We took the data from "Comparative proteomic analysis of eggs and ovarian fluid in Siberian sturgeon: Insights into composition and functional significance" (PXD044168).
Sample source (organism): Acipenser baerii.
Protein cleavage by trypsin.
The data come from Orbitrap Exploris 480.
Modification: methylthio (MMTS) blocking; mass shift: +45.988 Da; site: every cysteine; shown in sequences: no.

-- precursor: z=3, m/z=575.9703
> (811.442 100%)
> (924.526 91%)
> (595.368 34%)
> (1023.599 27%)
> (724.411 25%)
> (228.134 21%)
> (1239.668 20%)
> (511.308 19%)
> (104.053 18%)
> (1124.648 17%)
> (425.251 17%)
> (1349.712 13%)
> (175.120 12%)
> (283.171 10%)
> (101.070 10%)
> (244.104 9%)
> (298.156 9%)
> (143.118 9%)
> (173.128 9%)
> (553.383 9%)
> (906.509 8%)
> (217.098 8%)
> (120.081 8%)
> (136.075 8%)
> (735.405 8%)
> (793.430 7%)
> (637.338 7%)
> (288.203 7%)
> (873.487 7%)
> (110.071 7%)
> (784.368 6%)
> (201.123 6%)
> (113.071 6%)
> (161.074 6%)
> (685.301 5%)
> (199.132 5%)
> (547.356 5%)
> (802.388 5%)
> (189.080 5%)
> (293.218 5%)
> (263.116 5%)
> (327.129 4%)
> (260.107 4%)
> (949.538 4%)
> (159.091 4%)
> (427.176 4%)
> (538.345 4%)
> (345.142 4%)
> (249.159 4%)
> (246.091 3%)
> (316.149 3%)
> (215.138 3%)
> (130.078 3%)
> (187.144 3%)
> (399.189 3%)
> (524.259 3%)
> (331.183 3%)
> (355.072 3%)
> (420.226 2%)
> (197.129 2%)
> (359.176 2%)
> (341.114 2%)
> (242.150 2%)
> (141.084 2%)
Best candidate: IGGMQDTVLSEGLHIR
Certainty: about even
Other possibilities: LGGMQDTVLSEGLHIR, about even
Interpreted peaks under the best match: y1 175.120, y2 288.203, y4 538.345, y5 595.368, y6 724.411, y7 811.442, y8 924.526, y9 1023.599, y10 1124.648, y11 1239.668, b3 228.134, b4 359.176, y7-H2O 793.430, y8-H2O 906.509, y12-H2O 1349.712, b7-H2O 685.301, b8-H2O 784.368, a2 143.118, a4 331.183, int TV-CO 173.128, int TV 201.123, int GGM 246.091, int MQ 260.107, int DTV 316.149, int QDT-H2O 327.129, int QDT 345.142, immonium Q 101.070, immonium M 104.053, immonium H 110.071